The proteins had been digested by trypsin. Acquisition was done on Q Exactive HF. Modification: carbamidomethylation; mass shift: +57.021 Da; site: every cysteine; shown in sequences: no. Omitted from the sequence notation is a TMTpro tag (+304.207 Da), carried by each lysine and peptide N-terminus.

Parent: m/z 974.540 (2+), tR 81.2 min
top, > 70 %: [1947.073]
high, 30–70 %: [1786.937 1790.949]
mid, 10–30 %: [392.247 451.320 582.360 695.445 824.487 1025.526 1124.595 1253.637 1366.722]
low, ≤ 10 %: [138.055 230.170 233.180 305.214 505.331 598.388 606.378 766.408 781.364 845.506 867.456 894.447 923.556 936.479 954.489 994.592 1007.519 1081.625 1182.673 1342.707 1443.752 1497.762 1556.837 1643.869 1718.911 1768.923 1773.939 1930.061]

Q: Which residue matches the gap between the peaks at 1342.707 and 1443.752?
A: The spacing comes out at 101.045. That corresponds to threonine (T), residue mass 101.048.

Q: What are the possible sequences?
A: SLTCTSAVEIMK, probability 0.99

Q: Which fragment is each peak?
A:
- y1, 451.320
- y2, 582.360
- y3, 695.445
- y4, 824.487
- y5, 923.556
- y6, 994.592
- y7, 1081.625
- y8, 1182.673
- y9, 1342.707
- y10, 1443.752
- y11, 1556.837
- b1, 392.247
- b2, 505.331
- b3, 606.378
- b4, 766.408
- b5, 867.456
- b6, 954.489
- b7, 1025.526
- b8, 1124.595
- b9, 1253.637
- b10, 1366.722
- b11, 1497.762
- b6-H2O, 936.479
- b7-H2O, 1007.519
- whole tag, 305.214

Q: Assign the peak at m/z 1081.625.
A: You are looking at y7 at m/z 1081.625, which corresponds to the last 7 residues (SAVEIMK), charge 1+.

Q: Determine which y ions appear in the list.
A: y1, y2, y3, y4, y5, y6, y7, y8, y9, y10 and y11.

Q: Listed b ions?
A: b1, b2, b3, b4, b5, b6, b7, b8, b9, b10 and b11.

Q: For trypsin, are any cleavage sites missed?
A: Missed sites: 0.